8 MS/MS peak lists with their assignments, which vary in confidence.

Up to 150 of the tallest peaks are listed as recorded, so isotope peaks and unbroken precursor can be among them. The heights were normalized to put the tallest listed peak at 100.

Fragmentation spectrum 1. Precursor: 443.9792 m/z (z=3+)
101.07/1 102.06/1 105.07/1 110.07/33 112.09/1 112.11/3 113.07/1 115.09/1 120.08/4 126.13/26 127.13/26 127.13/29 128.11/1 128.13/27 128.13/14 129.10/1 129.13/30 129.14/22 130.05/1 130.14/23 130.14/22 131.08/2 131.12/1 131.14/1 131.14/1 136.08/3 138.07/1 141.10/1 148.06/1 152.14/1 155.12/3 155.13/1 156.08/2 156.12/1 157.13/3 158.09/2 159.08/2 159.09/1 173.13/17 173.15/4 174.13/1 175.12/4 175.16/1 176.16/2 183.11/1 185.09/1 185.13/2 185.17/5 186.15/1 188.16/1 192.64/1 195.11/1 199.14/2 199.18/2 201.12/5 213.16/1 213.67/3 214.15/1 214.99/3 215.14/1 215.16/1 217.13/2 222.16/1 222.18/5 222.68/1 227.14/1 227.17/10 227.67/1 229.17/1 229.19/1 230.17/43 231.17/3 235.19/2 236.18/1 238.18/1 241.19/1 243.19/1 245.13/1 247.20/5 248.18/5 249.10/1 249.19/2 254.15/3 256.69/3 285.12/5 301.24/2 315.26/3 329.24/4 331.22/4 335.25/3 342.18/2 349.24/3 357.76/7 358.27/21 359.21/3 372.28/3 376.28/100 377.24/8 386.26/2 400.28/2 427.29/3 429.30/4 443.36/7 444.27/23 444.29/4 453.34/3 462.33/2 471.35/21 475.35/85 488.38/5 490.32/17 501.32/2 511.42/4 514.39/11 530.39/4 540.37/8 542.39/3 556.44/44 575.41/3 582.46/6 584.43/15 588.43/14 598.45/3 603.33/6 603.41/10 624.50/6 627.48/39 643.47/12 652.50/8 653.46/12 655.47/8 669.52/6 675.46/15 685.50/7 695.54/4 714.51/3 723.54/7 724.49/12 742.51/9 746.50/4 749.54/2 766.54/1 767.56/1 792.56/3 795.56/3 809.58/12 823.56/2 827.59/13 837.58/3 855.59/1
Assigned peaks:
  376.28 y1
  475.35 y2
  238.18 y2^2
  588.43 y3
  675.46 y4
  746.50 y5
  471.35 b2
  236.18 b2^2
  584.43 b3
  655.47 b4
  742.51 b5
  855.59 b6
  358.27 y1-H2O
  453.34 b2-H2O
  227.17 b2-H2O^2
  724.49 b5-H2O
  837.58 b6-H2O
  556.44 a3
  627.48 a4
  714.51 a5
  827.59 a6
  131.08 int(AS-CO)
  157.13 int(LA-CO)
  159.08 int(AS)
  173.13 int(SL-CO)
  183.11 int(SL-H2O)
  185.13 int(LA)
  185.17 int(LV-CO)
  201.12 int(SL)
  213.16 int(LV)
  230.17 tag ion
  126.13 reporter
  127.13 reporter
  127.13 reporter
  128.13 reporter
  128.13 reporter
  129.13 reporter
  129.14 reporter
  130.14 reporter
  130.14 reporter
  131.14 reporter
  131.14 reporter
  174.13 int(SL-CO) iso1
  227.67 b2-H2O^2 iso1
  231.17 tag ion iso1
Assignment: K(tmt)LLASLVK(tmt) (possible) / (tmt)-KLLASLVK(tmt) (unlikely)
Positional isomers that this scan does not fully resolve.
Precursor neutral mass: 1328.916 Da

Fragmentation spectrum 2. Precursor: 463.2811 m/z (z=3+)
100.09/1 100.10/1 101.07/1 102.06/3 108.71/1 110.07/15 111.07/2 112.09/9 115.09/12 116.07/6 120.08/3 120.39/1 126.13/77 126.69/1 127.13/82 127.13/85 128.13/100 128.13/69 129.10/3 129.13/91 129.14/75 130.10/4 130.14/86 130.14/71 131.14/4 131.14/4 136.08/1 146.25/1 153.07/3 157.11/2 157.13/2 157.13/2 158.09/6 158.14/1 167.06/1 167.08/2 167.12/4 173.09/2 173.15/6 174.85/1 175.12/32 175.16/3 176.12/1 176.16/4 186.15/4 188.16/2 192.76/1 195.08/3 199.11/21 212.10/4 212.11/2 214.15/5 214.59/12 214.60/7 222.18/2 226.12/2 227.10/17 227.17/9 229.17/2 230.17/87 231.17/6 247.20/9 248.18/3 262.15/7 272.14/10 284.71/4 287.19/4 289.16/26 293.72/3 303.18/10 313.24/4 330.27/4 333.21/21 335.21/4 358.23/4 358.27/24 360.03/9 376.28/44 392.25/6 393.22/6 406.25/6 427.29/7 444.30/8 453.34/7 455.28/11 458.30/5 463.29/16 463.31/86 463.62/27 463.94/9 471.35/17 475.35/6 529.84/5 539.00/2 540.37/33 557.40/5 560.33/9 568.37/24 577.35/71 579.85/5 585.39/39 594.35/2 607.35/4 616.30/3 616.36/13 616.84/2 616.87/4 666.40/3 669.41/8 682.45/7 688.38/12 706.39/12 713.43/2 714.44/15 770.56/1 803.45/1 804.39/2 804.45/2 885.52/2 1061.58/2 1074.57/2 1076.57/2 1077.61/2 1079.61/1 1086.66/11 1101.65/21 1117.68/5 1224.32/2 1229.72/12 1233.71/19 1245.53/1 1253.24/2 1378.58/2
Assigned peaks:
  376.28 y1
  577.35 y3
  706.39 y4
  803.45 y5
  471.35 b2
  585.39 b3
  682.45 b4
  406.25 b5^2
  358.27 y1-H2O
  560.33 y3-NH3
  688.38 y4-H2O
  393.22 y5-H2O^2
  453.34 b2-H2O
  227.17 b2-H2O^2
  568.37 b3-NH3
  333.21 b4-NH3^2
  330.27 a1
  557.40 a3
  102.06 immonium E
  230.17 tag ion
  126.13 reporter
  127.13 reporter
  127.13 reporter
  128.13 reporter
  128.13 reporter
  129.13 reporter
  129.14 reporter
  130.14 reporter
  130.14 reporter
  131.14 reporter
  131.14 reporter
  231.17 tag ion iso1
Assignment: K(tmt)INPENSK(tmt) (possible) / (tmt)-KINPENSK(tmt) (unlikely)
Positional isomers that this scan does not fully resolve.
Precursor neutral mass: 1386.821 Da

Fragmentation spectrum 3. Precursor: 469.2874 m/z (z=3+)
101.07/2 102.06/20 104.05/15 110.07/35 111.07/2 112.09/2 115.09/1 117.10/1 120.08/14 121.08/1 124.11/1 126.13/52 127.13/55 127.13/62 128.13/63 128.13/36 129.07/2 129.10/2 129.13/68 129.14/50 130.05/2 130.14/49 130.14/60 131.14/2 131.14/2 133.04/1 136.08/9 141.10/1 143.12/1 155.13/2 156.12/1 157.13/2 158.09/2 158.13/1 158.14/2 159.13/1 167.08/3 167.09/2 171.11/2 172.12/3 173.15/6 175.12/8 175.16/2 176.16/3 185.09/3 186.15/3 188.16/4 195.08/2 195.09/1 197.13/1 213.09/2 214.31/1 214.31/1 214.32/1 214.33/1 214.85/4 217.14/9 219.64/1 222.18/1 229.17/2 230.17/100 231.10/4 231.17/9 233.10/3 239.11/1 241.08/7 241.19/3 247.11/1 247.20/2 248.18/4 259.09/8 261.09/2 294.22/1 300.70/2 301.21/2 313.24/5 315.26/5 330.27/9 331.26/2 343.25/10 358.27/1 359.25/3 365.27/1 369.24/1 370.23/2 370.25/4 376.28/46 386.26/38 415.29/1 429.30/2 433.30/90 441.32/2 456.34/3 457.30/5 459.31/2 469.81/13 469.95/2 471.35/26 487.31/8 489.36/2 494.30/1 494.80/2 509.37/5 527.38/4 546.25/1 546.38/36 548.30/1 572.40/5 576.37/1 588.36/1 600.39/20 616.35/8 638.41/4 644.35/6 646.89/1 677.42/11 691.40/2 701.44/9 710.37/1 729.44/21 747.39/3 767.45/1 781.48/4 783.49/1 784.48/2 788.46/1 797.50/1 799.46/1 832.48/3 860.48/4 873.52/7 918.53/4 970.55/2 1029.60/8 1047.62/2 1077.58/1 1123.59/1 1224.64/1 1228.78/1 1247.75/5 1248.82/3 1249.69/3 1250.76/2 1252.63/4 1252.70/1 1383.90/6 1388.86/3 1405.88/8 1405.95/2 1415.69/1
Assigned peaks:
  376.28 y1
  433.30 y2
  546.38 y3
  677.42 y4
  646.89 y7^2
  471.35 b2
  600.39 b3
  300.70 b3^2
  729.44 b4
  860.48 b5
  358.27 y1-H2O
  359.25 y1-NH3
  415.29 y2-H2O
  788.46 y5-H2O
  572.40 a3
  701.44 a4
  832.48 a5
  616.35 int(K(tmt)EE)
  747.39 int(K(tmt)EEM)
  102.06 immonium E
  104.05 immonium M
  230.17 tag ion
  126.13 reporter
  127.13 reporter
  127.13 reporter
  128.13 reporter
  128.13 reporter
  129.13 reporter
  129.14 reporter
  130.14 reporter
  130.14 reporter
  131.14 reporter
  131.14 reporter
  231.17 tag ion iso1
Assignment: LK(tmt)EEMLGK(tmt) (confident)
Elemental formula: C57[13C]8H114N12[15N]2O17S
Precursor neutral mass: 1404.840 Da
Residues the ladder does not order: none

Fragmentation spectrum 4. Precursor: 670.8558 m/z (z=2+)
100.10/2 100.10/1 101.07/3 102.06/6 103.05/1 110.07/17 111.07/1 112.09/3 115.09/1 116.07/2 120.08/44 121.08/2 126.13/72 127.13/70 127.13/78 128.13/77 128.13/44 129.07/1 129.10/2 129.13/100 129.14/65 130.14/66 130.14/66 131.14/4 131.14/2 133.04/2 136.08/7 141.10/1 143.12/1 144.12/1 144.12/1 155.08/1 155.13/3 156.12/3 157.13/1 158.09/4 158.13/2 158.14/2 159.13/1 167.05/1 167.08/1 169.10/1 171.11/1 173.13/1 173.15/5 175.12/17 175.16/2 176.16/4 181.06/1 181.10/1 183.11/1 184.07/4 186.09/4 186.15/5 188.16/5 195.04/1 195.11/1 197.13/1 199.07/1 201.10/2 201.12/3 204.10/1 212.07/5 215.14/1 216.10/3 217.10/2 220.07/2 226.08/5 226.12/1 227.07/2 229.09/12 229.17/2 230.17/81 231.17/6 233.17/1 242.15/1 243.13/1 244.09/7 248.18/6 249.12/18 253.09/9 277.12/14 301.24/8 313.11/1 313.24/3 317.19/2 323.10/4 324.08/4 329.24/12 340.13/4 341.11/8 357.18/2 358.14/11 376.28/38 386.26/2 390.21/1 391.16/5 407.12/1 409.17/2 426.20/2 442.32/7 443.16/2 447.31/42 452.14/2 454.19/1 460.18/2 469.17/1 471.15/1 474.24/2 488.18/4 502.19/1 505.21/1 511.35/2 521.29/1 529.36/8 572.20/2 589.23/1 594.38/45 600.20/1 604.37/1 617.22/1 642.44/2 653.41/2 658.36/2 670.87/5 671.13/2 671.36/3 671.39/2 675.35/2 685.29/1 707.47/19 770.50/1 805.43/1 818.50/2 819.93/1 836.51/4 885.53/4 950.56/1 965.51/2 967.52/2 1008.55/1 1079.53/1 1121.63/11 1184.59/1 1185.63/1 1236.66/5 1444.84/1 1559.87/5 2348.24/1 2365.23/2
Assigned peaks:
  376.28 y1
  447.31 y2
  594.38 y3
  707.47 y4
  836.51 y5
  950.56 y6
  277.12 b2
  391.16 b3
  505.21 b4
  818.50 y5-H2O
  488.18 b4-NH3
  617.22 b5-NH3
  249.12 a2
  340.13 int(ENN-H2O)
  357.18 int(NEL)
  358.14 int(ENN)
  102.06 immonium E
  120.08 immonium F
  230.17 tag ion
  126.13 reporter
  127.13 reporter
  127.13 reporter
  128.13 reporter
  128.13 reporter
  129.13 reporter
  129.14 reporter
  130.14 reporter
  130.14 reporter
  131.14 reporter
  131.14 reporter
  121.08 immonium F iso1
  231.17 tag ion iso1
Assignment: FENNELFAK(tmt) (confident)
Elemental formula: C59[13C]4H94N13[15N]O18
Precursor neutral mass: 1339.697 Da
Residues the ladder does not order: F1-E2

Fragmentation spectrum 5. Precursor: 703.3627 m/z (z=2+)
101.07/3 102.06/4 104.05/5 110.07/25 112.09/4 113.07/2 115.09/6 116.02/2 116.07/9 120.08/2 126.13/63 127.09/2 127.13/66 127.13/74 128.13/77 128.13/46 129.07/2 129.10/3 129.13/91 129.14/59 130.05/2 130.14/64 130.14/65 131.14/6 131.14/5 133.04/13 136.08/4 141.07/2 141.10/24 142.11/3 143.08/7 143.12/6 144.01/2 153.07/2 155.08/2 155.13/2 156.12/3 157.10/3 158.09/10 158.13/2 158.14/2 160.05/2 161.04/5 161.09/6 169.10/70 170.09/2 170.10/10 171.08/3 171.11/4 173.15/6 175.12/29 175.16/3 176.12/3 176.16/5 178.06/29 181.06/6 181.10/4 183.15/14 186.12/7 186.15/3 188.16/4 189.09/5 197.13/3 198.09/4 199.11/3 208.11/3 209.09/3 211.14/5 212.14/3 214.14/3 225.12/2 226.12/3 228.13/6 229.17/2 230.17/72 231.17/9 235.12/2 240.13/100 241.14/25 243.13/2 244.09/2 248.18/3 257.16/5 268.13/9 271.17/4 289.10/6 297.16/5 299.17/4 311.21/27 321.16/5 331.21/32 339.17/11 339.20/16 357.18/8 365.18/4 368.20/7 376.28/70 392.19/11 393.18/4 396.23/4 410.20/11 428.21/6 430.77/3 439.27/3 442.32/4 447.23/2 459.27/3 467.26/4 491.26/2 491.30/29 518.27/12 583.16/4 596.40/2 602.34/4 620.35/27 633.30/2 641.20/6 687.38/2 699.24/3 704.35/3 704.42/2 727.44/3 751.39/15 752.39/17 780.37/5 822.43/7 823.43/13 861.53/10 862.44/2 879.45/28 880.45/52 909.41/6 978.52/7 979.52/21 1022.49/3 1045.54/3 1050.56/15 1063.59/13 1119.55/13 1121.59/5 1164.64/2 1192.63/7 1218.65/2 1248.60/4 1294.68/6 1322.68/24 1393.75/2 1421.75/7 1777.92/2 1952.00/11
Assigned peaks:
  376.28 y1
  491.30 y2
  620.35 y3
  751.39 y4
  822.43 y5
  879.45 y6
  978.52 y7
  189.09 b2
  357.18 b4
  428.21 b5
  602.34 y3-H2O
  171.08 b2-H2O
  268.13 b3-H2O
  339.17 b4-H2O
  410.20 b5-H2O
  161.09 a2
  228.13 int(AVG)
  240.13 int(PAA)
  299.17 int(AAVG)
  339.20 int(PAAV)
  396.23 int(PAAVG)
  467.26 int(PAAVGA)
  102.06 immonium E
  104.05 immonium M
  230.17 tag ion
  126.13 reporter
  127.13 reporter
  127.13 reporter
  128.13 reporter
  128.13 reporter
  129.13 reporter
  129.14 reporter
  130.14 reporter
  130.14 reporter
  131.14 reporter
  131.14 reporter
  231.17 tag ion iso1
  241.14 int(PAA) iso1
Assignment: STPAAVGAMEDK(tmt) (confident)
Elemental formula: C56[13C]4H101N14[15N]O21S
Precursor neutral mass: 1404.711 Da
Residues the ladder does not order: S1-T2, P3-A4

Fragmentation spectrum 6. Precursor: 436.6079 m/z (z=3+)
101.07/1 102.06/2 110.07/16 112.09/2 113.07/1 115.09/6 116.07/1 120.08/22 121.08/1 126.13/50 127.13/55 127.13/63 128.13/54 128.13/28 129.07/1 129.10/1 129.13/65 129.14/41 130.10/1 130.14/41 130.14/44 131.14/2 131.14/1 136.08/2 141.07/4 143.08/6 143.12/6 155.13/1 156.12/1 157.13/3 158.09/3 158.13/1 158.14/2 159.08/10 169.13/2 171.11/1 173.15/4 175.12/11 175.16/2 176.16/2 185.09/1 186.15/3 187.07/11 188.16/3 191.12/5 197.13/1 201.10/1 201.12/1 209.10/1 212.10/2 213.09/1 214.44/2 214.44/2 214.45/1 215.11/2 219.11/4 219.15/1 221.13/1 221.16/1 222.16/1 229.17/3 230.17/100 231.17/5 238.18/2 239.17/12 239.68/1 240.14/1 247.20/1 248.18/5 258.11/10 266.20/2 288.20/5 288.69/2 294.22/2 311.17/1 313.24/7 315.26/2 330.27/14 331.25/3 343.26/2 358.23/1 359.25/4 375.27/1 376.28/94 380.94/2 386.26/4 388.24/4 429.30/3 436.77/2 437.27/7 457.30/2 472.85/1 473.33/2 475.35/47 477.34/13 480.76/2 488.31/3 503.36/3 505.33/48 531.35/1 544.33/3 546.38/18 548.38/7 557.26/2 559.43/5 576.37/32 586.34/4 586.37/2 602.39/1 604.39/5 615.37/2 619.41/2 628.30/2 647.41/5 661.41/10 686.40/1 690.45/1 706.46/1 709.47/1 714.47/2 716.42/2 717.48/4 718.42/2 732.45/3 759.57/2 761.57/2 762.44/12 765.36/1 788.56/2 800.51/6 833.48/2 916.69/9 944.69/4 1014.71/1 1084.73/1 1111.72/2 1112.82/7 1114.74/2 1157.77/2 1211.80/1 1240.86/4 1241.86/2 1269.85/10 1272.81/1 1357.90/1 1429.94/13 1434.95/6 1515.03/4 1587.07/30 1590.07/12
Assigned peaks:
  376.28 y1
  475.35 y2
  238.18 y2^2
  546.38 y3
  661.41 y4
  732.45 y5
  505.33 b2
  576.37 b3
  288.69 b3^2
  647.41 b4
  762.44 b5
  833.48 b6
  359.25 y1-NH3
  488.31 b2-NH3
  330.27 a1
  477.34 a2
  548.38 a3
  619.41 a4
  115.09 int(AA-CO)
  143.08 int(AA)
  143.12 int(AV-CO)
  159.08 int(AD-CO)
  171.11 int(AV)
  187.07 int(AD)
  191.12 int(FA-CO)
  219.11 int(FA)
  258.11 int(AAD)
  120.08 immonium F
  230.17 tag ion
  126.13 reporter
  127.13 reporter
  127.13 reporter
  128.13 reporter
  128.13 reporter
  129.13 reporter
  129.14 reporter
  130.14 reporter
  130.14 reporter
  131.14 reporter
  131.14 reporter
  121.08 immonium F iso1
  231.17 tag ion iso1
Assignment: K(tmt)FAADAVK(tmt) (probable)
Elemental formula: C55[13C]8H104N12[15N]2O15
Precursor neutral mass: 1306.802 Da
Residues the ladder does not order: K1-F2

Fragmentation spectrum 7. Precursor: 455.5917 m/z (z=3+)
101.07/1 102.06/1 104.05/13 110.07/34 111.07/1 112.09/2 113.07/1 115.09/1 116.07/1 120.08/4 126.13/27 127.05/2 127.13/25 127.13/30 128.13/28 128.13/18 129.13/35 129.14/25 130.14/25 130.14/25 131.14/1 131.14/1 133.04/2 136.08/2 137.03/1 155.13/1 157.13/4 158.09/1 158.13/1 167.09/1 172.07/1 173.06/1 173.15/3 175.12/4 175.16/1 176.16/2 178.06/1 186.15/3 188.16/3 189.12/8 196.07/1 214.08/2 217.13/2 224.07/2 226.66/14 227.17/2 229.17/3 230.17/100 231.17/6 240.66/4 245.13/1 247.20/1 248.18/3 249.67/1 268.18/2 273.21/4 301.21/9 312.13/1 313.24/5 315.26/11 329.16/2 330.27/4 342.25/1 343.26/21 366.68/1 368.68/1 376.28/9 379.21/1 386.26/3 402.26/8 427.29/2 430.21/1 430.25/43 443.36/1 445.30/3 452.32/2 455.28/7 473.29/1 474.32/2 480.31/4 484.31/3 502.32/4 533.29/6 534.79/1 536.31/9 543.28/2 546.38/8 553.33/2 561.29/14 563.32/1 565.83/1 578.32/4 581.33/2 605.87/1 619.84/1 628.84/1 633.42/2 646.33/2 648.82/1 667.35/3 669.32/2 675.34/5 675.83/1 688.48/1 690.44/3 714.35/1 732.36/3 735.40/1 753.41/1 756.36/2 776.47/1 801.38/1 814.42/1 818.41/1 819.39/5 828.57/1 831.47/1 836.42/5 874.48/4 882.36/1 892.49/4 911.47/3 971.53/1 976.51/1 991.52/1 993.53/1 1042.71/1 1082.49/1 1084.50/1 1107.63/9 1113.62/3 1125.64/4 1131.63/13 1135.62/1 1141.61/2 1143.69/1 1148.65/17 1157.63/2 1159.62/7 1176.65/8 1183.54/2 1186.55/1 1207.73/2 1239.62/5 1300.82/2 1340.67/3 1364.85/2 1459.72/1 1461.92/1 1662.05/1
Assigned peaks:
  189.12 y2
  546.38 y3
  633.42 y4
  690.44 y5
  301.21 b1
  430.25 b2
  561.29 b3
  675.34 b4
  732.36 b5
  819.39 b6
  1176.65 b7
  543.28 b3-H2O
  714.35 b5-H2O
  801.38 b6-H2O
  1159.62 b7-NH3
  273.21 a1
  402.26 a2
  533.29 a3
  1148.65 a7
  484.31 int(GSK(tmt)-H2O)
  502.32 int(GSK(tmt))
  102.06 immonium E
  104.05 immonium M
  230.17 tag ion
  126.13 reporter
  127.13 reporter
  127.13 reporter
  128.13 reporter
  128.13 reporter
  129.13 reporter
  129.14 reporter
  130.14 reporter
  130.14 reporter
  131.14 reporter
  131.14 reporter
  231.17 tag ion iso1
Assignment: (tmt)-AEMNGSK(tmt)LG (confident)
Elemental formula: C52[13C]8H103N13[15N]2O18S
Precursor neutral mass: 1363.753 Da
Residues the ladder does not order: L8-G9

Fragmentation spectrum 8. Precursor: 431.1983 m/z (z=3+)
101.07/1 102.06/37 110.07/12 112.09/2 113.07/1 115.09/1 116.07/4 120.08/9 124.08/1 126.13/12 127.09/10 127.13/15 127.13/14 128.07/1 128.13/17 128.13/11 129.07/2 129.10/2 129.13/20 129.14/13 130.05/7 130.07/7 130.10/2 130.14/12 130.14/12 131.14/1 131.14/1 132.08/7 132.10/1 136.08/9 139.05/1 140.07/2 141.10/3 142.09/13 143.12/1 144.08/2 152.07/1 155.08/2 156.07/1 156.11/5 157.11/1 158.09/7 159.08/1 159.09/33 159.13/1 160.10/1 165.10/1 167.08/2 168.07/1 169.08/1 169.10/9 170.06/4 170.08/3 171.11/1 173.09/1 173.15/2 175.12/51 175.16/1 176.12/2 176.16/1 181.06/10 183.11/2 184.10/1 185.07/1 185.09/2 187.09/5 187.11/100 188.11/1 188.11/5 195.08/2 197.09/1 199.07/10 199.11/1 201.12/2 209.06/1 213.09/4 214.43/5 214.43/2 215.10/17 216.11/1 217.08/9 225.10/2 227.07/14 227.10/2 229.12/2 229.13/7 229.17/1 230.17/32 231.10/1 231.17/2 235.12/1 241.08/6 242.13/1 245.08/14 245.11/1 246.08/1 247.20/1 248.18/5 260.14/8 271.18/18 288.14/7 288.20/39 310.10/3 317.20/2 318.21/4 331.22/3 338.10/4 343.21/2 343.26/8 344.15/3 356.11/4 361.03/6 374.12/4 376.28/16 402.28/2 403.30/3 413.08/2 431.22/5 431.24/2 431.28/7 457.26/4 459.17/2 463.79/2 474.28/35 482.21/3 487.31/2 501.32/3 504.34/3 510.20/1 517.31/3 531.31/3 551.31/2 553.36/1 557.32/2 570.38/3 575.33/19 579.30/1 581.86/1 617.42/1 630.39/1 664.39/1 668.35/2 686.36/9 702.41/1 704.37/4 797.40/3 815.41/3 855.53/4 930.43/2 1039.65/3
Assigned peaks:
  175.12 y1
  288.20 y2
  474.28 y3
  575.33 y4
  704.37 y5
  215.10 b2
  344.15 b3
  459.17 b4
  157.11 y1-H2O
  158.09 y1-NH3
  271.18 y2-NH3
  457.26 y3-NH3
  229.13 y3-NH3^2
  557.32 y4-H2O
  686.36 y5-H2O
  815.41 y6-H2O
  930.43 y7-H2O
  197.09 b2-H2O
  187.11 a2
  201.12 int(VE-CO)
  213.09 int(ET-H2O)
  217.08 int(ED-CO)
  227.07 int(ED-H2O)
  229.12 int(VE)
  231.10 int(ET)
  245.08 int(ED)
  260.14 int(TW-CO)
  288.14 int(TW)
  356.11 int(EDE-H2O)
  374.12 int(EDE)
  102.06 immonium E
  112.09 immonium R-NH3
  159.09 immonium W
  126.13 reporter
  127.13 reporter
  127.13 reporter
  128.13 reporter
  128.13 reporter
  129.13 reporter
  129.14 reporter
  130.14 reporter
  130.14 reporter
  131.14 reporter
  131.14 reporter
  160.10 immonium W iso1
  176.12 y1 iso1
  188.11 a2 iso1
  216.11 b2 iso1
  246.08 int(ED) iso1
Assignment: DVEDEETWIR (confident)
Elemental formula: C55H82N14O22
Precursor neutral mass: 1290.573 Da
Residues the ladder does not order: D1-V2

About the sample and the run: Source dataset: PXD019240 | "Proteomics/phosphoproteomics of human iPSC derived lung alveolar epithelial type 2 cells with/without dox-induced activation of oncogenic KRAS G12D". Organism: Homo sapiens. Digestion of the proteins employed trypsin. Spectrometer: Q Exactive HF-X. These are deconvoluted peaks, so an ion of higher charge, the precursor included, can appear at its 1+ m/z.